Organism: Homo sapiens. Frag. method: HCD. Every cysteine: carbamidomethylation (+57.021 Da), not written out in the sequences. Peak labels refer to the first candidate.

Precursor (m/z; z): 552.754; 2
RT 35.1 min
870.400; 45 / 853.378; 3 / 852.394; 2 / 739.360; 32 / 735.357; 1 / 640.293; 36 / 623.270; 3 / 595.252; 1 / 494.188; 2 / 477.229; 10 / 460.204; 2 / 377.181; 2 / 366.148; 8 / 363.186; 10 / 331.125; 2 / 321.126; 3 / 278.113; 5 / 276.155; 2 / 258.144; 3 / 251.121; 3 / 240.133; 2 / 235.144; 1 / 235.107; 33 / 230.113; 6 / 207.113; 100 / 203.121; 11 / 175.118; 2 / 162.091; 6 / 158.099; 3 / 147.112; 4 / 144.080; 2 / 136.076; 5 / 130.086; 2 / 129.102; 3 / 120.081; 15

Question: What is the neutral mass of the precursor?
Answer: 1103.493 Da, where the mass equals 2 times (m/z − 1.00728).

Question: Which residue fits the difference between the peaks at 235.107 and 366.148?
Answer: It works out to 131.041, which fits methionine (M) (residue mass 131.040).

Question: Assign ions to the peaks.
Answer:
ion	m/z
y1 +K	147.112
y2 +E	276.155
y3 +S	363.186
y4 +N	477.229
y5 +Y	640.293
y6 +V	739.360
y7 +M	870.400
b2 +SF	235.107
b3 +M	366.148
y1-H2O	129.102
y1-NH3	130.086
y2-H2O	258.144
y4-NH3	460.204
y4-H2O^2+	230.113
y5-NH3	623.270
y7-H2O	852.394
y7-NH3	853.378
a2	207.113
YN internal	278.113
NSE internal	331.125
VYN internal	377.181
YNSE internal	494.188
immonium F	120.081
immonium Y	136.076

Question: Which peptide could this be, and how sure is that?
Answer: SFMVYNSEK
How sure: high

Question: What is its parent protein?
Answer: N(4)-(beta-N-acetylglucosaminyl)-L-asparaginase (AGA, P20933), residues 327 to 335.